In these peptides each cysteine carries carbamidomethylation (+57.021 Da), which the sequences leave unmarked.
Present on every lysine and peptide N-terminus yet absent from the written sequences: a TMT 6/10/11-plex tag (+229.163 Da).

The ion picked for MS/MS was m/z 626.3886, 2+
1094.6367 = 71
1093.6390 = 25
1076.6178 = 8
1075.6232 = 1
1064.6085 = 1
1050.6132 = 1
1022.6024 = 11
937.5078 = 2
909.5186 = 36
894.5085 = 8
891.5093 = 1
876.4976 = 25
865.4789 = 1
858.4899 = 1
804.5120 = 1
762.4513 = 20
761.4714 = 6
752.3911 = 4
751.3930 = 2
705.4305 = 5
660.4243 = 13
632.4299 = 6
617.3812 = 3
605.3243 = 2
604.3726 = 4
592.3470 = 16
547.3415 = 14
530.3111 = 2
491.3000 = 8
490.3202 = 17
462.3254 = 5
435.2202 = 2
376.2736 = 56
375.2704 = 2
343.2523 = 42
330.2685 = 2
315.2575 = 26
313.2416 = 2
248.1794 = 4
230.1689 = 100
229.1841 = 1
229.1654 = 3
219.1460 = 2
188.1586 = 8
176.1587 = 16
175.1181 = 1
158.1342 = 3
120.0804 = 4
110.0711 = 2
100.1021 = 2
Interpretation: LFGLTDK
Certainty: near certain
Alternatives: none
Mods: only the fixed ones
Elemental formula: C53[13C]8H100N10[15N]2O15
Explained intensity: 67%
Protein match: Mannosylglycerate hydrolase MGH1-like glycoside hydrolase domain-containing protein (NEMVEDRAFT_v1g208515, A7S8Q7)
Residues: 110-116
Precursor neutral mass: 1250.763 Da
Peak identities:
m/z 376.2736: y1
m/z 491.3000: y2
m/z 592.3470: y3
m/z 705.4305: y4
m/z 762.4513: y5
m/z 909.5186: y6
m/z 343.2523: b1
m/z 490.3202: b2
m/z 547.3415: b3
m/z 660.4243: b4
m/z 761.4714: b5
m/z 876.4976: b6
m/z 891.5093: y6-H2O
m/z 858.4899: b6-H2O
m/z 315.2575: a1
m/z 462.3254: a2
m/z 632.4299: a4
m/z 617.3812: p-H2O++
m/z 120.0804: immonium F
m/z 230.1689: whole tag

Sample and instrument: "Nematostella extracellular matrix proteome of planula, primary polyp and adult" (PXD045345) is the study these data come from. organism=Nematostella vectensis. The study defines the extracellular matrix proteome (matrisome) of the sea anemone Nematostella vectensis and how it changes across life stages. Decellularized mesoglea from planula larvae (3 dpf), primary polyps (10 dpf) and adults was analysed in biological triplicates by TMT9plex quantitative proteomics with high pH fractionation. Mesoglea decellularized with N-lauryl-sarcosinate and water washes; proteins solubilized in 1 M DTT at 90 °C, TCA precipitated, SP3 trypsin digestion, TMT10plex labelling pooled as TMT9plex, offline high pH RP fractionation, LC-MS/MS on Q Exactive. Experimental condition: material: decellularized mesoglea (extracellular matrix). Enzyme used for proteolysis: trypsin. MS instrument: Q Exactive.